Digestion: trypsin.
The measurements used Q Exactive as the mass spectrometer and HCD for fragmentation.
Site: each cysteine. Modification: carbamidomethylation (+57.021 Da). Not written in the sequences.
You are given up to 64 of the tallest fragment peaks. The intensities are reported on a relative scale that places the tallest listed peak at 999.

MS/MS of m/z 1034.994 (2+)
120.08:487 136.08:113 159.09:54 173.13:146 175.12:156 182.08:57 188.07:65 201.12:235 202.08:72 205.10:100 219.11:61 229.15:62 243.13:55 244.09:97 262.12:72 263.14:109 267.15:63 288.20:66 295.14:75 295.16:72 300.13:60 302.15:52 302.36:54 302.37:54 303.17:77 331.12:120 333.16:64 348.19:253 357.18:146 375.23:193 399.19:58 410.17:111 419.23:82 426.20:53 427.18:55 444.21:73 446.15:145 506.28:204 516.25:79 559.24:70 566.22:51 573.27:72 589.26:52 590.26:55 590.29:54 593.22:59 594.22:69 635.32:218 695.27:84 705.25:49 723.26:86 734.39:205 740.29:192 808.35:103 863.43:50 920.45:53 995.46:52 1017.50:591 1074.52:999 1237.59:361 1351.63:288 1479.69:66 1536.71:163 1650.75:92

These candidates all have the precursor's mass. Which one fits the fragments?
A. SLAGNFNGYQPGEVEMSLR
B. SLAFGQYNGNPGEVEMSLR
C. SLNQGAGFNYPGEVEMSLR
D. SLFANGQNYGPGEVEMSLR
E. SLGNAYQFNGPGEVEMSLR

Choice D, SLFANGQNYGPGEVEMSLR. The number of matched b and y ions is 12 for A, 12 for B, 10 for C, 20 for D and 12 for E.

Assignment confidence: firm
Peak labels: 120.08 Imm-F; 136.08 Imm-Y; 173.13 a2; 175.12 y1; 201.12 b2; 219.11 internal-FA; 288.20 y2; 300.13 internal-NGQ; 333.16 internal-FAN; 348.19 b3; 375.23 y3; 419.23 b4; 506.28 y4; 516.25 b5-NH3; 573.27 b6-NH3; 590.29 b6; 635.32 y5; 734.39 y6; 863.43 y7; 920.45 y8; 995.46 b9; 1017.50 y9; 1074.52 y10; 1237.59 y11; 1351.63 y12; 1479.69 y13; 1536.71 y14; 1650.75 y15